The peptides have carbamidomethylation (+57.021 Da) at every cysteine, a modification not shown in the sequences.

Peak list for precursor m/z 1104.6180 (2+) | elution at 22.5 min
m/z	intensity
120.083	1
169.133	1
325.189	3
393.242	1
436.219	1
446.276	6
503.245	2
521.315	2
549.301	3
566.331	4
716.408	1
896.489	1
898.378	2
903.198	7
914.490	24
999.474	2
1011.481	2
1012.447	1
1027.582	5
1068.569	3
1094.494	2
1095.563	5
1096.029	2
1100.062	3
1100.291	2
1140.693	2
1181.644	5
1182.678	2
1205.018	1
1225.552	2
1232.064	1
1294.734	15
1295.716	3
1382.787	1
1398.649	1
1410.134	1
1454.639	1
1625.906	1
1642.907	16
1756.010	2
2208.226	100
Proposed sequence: AGPVQLPYELLIPTSGPGLTGK
Conf.: fairly confident, 90%
Modified residues: none
Elemental formula: C102H166N24O30
Calculated mass: 2207.2202 Da
Mass error: +0.6 ppm
Share of listed intensity explained: 75%
Bonds covered: 8 of 21
Neutral mass: 2207.221 Da
Order taken from the database: A1-V4, P7-Y8, E9-L10, P13-T14, S15-K22
Explained peaks: b4 (325.189), b5-NH3 (436.219), b6-NH3 (549.301), b6 (566.331), y8 (716.408), y10-H2O (896.489), y10 (914.490), y11 (1027.582), b10 (1068.569), b11 (1181.644), b12 (1294.734), y14 (1382.787), y16-NH3 (1625.906), y16 (1642.907), y17 (1756.010), p (2208.226)

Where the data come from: Sample details: organism: Physcomitrella patens. Proteins were cut into peptides with trypsin. MS used: TripleTOF 5600.